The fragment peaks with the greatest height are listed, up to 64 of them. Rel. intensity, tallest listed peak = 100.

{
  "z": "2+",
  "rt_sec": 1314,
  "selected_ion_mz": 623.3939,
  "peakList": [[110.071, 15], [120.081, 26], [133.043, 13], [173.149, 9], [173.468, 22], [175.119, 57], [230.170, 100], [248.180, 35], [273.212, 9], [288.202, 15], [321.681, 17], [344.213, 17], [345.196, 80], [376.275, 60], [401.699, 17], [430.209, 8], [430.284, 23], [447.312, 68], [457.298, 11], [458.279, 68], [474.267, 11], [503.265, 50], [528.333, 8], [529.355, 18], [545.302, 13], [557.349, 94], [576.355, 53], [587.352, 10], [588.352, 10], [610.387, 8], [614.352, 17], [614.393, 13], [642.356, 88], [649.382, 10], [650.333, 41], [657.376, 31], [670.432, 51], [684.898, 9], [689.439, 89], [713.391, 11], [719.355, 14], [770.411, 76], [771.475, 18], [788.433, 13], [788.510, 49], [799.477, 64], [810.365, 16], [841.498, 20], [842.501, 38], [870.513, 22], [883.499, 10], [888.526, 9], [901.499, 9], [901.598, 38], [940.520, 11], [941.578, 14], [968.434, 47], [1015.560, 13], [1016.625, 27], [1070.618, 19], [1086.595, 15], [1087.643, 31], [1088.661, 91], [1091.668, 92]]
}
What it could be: {"(tmt)-DLVLEAK(tmt)": "secure"}
PTMs: a TMT 6/10/11-plex tag on the N-terminus and a TMT 6/10/11-plex tag on K7
Precursor error: -1.1 ppm
Share of listed intensity explained: 44%
Bonds covered: 6 of 6
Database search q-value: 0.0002
Protein: Enoyl-CoA hydratase-like protein (CTHT_0007130, G0RYL6)
Neutral mass: 1244.773 Da
Interpreted peaks:
376.275	y1
447.312	y2
576.355	y3
689.439	y4
788.510	y5
901.598	y6
345.196	b1
458.279	b2
557.349	b3
670.432	b4
799.477	b5
870.513	b6
771.475	y5-NH3
430.284	a2
529.355	a3
614.393	prec-H2O^2
230.170	tag ion
Likely also present: (tmt)-NLAELAVER [z=2] - y1 175.119, b2 457.298, y4 474.267, b3 528.333, y5 587.352, b4 657.376, b6 841.498

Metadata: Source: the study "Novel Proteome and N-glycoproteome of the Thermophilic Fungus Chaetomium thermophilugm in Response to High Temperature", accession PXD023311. Taxon: Thermochaetoides thermophila. Proteolysis was carried out with trypsin. Instrument: Q Exactive Plus; fragmentation: HCD.